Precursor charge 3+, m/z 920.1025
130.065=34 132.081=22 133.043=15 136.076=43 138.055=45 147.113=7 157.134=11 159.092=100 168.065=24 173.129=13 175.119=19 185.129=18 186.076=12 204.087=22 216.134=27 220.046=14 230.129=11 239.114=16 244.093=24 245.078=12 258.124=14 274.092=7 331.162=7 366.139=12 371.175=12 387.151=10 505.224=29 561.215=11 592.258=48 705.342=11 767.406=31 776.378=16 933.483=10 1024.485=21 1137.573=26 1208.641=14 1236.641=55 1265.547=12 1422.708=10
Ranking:
- LAVTTHGSPC[Carbamidomethyl]LVWASSDAEALSKDQD: 0.90
Modifications: carbamidomethylation on C10; Theoretical neutral mass: 2757.2916 Da; Explained intensity: 65%; Bonds covered: 11 of 25; From protein: Prothrombin (F2, F7BFJ1); Observed mass: 2757.286 Da; Cleavage: one end was not made by the enzyme; Order taken from the database: L1-A2, V3-S8, P9-C10, S15-E19, K23-D26
Ion assignments: 133.043 [imm(C(cam))], 157.134 [a2], 159.092 [imm(W)], 185.129 [b2], 216.134 [SK internal], 230.129 [WA-CO internal], 239.114 [TH internal], 244.093 [y2-H2O], 245.078 [y2-NH3], 258.124 [WA internal], 331.162 [SKD internal], 371.175 [PC[Carbamidomethyl]L internal], 387.151 [DAEA internal], 505.224 [y4], 592.258 [y5], 705.342 [y6], 767.406 [b8], 776.378 [y7], 1024.485 [b10], 1137.573 [b11], 1208.641 [a12], 1236.641 [b12], 1265.547 [y12], 1422.708 [b13]

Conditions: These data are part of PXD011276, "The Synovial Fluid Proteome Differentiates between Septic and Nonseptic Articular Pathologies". The material is from Equus caballus. Recorded for this sample: material: synovial fluid; health: osteoarthritis; extract: ProteoMiner low-abundance protein enrichment, on-bead tryptic digest. Enzyme: trypsin. What were the spectra measured on? Q Exactive.